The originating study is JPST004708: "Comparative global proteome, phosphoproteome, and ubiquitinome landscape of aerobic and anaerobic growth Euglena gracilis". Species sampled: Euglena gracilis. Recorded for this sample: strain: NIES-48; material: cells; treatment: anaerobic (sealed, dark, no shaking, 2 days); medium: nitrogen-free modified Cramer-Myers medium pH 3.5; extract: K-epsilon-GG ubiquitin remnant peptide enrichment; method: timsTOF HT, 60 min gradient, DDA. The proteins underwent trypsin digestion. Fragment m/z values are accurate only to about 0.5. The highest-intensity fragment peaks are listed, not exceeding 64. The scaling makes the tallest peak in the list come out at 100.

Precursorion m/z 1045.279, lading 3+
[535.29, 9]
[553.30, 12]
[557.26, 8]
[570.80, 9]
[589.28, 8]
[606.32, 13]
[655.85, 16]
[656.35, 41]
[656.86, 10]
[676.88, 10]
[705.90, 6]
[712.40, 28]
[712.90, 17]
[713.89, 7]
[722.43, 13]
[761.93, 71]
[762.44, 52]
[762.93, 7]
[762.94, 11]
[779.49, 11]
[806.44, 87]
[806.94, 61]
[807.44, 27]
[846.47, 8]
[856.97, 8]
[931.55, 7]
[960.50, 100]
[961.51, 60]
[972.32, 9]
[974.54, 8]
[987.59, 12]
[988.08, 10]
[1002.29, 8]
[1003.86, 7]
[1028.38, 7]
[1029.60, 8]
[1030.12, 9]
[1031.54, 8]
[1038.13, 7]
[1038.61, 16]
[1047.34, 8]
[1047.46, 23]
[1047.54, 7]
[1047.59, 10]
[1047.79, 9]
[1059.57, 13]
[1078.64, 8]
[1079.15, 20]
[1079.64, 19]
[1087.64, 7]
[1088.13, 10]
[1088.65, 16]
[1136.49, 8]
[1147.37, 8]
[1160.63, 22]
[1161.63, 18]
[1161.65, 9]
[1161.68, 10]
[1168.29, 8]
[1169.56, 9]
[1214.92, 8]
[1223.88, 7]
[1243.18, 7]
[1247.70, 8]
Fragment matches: b_5-NH3 535.29 | b_13++ 676.88 | b_14++ 712.40 | y_13++ 722.43 | b_15++ 761.93 | y_15++ 806.44 | y_7-NH3 or b_17++ 846.47 | y_8 960.50 | y_8 13C 961.51 | b_20++ 987.59 | b_21++ 1038.13 | b_10 1047.59 | y_9 1059.57 | b_22-H2O++ 1078.64 | b_22++ 1088.13 | b_23++ 1136.49 | y_10 1160.63 | y_10 13C 1161.63
Top candidate: VIPNKLLGVLSM(+15.99)AAVPAGLITVPFIENVNK
Match confidence: high
Theoretical neutral mass: 3132.7985 Da; Bond coverage: 9 of 29; Source protein: Cytochrome b6-f complex subunit 4, chloroplastic (petD, Q84TU6); Order not shown by the fragments: V1-L10, S11-A13, P16-A17, G18-I20, F24-K30